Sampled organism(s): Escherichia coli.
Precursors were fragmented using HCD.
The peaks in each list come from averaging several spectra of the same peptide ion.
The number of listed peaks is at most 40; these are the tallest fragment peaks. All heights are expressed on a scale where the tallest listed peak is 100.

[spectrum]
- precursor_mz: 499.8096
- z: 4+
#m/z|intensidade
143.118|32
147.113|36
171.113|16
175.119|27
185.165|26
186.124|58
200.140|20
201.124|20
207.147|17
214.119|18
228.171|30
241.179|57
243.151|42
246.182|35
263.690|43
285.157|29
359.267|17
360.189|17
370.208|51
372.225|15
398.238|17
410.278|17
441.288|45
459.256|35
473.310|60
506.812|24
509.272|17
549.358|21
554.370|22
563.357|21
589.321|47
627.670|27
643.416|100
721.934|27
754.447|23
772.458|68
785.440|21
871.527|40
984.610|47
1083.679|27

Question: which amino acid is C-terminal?
Lysine, symbol K.

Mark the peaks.
147.113 y1
246.182 y2
359.267 y3
473.310 y4
643.416 y6
772.458 y7
871.527 y8
984.610 y9
1083.679 y10
721.934 y14++
228.171 b2
554.370 b5
506.812 b10++
563.357 b11++
754.447 y7-H2O
143.118 internal-GI-CO
171.113 internal-GI
186.124 internal-GK
201.124 internal-LS
214.119 internal-NV
285.157 internal-GIN
360.189 internal-SSGK
372.225 internal-SGKV
398.238 internal-GINL

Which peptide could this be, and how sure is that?
VKNVLSSGKVIVEGINLVK
Conf.: 99%

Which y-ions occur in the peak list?
y1, y2, y3, y4, y6, y7, y8, y9, y10 and y14.

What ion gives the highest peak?
The m/z 643.416 peak is y6, meaning the last 6 residues (GINLVK), charge 1+.